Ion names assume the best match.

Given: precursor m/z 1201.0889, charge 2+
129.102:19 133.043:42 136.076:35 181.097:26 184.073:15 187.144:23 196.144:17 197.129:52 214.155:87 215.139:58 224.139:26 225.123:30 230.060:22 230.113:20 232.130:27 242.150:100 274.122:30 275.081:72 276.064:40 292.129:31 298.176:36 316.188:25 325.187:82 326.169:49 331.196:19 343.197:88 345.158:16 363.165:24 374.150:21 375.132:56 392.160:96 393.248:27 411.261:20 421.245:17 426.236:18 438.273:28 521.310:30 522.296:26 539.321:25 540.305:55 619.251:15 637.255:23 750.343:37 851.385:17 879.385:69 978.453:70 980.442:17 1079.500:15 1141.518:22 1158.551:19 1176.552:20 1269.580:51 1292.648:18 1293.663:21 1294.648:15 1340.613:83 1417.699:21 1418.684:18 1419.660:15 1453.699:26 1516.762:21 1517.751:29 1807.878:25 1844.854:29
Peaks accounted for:
y2: 232.130
y3: 392.160
y16: 1844.854
b2: 242.150
b3: 343.197
y3-H2O: 374.150
y3-NH3: 375.132
b2-H2O: 224.139
b2-NH3: 225.123
b3-H2O: 325.187
b3-NH3: 326.169
b4-H2O: 438.273
b5-H2O: 539.321
b5-NH3: 540.305
b11-NH3: 1176.552
b13-H2O: 1417.699
b13-NH3: 1418.684
b14-H2O: 1516.762
b14-NH3: 1517.751
b16-H2O: 1807.878
a2: 214.155
internal-LT-CO: 187.144
internal-LT-H2O: 197.129
internal-LT: 215.139
internal-IC[+57.0215]: 274.122
internal-C[+57.0215]N: 275.081
internal-YQ: 292.129
internal-TLT-H2O: 298.176
internal-TLT: 316.188
internal-AIC[+57.0215]: 345.158
internal-YQA: 363.165
internal-PAEDSH: 637.255
imm. C(cam): 133.043
imm. Y: 136.076
Call: QLTLTPAEDSHLEVYQAIC[+57.0215]NV [90%]
Chemical formula: C104H165N27O36S
Calculated monoisotopic mass: 2400.1631 Da
Precursor mass error: +0.1 ppm
Matched intensity: 63%
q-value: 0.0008
Protein match: Mannose-6-phosphate isomerase (LOC118269897, A0A2H1VVA5)
Taxon: Spodoptera frugiperda
Observed mass: 2400.163 Da

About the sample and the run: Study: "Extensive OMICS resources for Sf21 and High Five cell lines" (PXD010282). Species listed for the study: Spodoptera frugiperda and Trichoplusia ni. Proteins were proteolysed with trypsin. Multiply charged fragments may be listed at their singly charged m/z, since the data were charge-deconvoluted.